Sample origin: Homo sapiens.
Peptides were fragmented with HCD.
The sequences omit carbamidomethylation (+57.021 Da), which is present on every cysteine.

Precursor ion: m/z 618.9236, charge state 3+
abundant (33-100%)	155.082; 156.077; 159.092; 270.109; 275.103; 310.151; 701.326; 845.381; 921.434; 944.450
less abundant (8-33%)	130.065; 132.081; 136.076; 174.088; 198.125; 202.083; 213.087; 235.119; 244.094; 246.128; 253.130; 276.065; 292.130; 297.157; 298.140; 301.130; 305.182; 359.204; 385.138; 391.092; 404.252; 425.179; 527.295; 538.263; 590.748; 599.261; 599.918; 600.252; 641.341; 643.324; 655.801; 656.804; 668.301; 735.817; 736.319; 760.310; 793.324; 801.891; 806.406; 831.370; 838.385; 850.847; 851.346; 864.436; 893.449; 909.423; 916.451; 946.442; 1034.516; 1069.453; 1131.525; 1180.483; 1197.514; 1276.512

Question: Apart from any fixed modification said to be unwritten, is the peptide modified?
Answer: Yes. Reportable: deamidation on N4.

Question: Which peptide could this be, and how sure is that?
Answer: GPDN(+0.98)CIQCAHYIDGPH (prob. 0.99)

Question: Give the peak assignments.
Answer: immonium Y (136.076), b2 (155.082), y1 (156.077), y2-H2O (235.119), y2 (253.130), b3 (270.109), y3 (310.151), b4 (385.138), internal DN(+0.98)C (391.092), y4 (425.179), y5 (538.263), y10-NH3 2+ (590.748), y10 2+ (599.261), y15 3+ (599.918), y15 3+ isotope (600.252), y11 2+ (655.801), y6 (701.326), y12 2+ (735.817), y12 2+ isotope (736.319), y13 2+ (793.324), y7 (838.385), y14 2+ (850.847), y14 2+ isotope (851.346), y8 (909.423), y9 (1069.453), y10-NH3 (1180.483), y10 (1197.514)